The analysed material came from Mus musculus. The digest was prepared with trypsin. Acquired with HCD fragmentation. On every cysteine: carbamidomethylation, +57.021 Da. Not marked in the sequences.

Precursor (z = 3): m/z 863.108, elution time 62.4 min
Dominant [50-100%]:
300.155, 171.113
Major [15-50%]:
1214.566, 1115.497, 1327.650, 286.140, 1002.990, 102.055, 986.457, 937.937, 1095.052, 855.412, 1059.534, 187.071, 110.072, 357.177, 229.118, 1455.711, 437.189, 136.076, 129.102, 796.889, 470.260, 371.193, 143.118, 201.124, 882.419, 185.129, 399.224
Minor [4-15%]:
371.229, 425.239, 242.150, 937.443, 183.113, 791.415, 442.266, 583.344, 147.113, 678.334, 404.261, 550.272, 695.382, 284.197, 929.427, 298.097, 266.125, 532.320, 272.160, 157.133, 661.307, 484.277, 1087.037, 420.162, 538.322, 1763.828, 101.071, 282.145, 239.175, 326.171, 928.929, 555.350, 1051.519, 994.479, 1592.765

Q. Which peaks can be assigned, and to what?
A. {"147.113": "y1+", "404.261": "y3+", "532.320": "y4+", "695.382": "y5+", "855.412": "y6+", "986.457": "y7+", "1115.497": "y8+", "1214.566": "y9+", "1327.650": "y10+", "1455.711": "y11+", "1592.765": "y12+", "796.889": "y12++", "1763.828": "y14+", "882.419": "y14++", "1002.990": "y16++", "1059.534": "y17++", "1095.052": "y18++", "171.113": "b2+", "300.155": "b3+", "399.224": "b4+", "470.260": "b5+", "583.344": "b6+", "129.102": "y1-H2O+", "937.443": "y15-H2O++", "937.937": "y15-NH3++", "994.479": "y16-NH3++", "282.145": "b3-H2O+", "143.118": "a2+", "272.160": "a3+", "371.229": "a4+", "442.266": "a5+", "555.350": "a6+", "157.133": "internal AL-CO", "185.129": "internal AL", "187.071": "internal GE", "201.124": "internal EV-CO", "229.118": "internal EV", "242.150": "internal LQ", "266.125": "internal HQ", "284.197": "internal VAL", "286.140": "internal GEV", "357.177": "internal GEVA", "437.189": "internal QGNH", "101.071": "immonium Q", "102.055": "immonium E", "110.072": "immonium H", "136.076": "immonium Y"}

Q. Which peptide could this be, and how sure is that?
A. {"LGEVALLQGNHQIVEMCYQRTK": 0.99}

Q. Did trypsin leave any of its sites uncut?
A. 1 (after R20).

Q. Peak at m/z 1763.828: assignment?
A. The signal at m/z 1763.828 is annotated y14+: the last 14 residues (GNHQIVEMCYQRTK), charge 1+.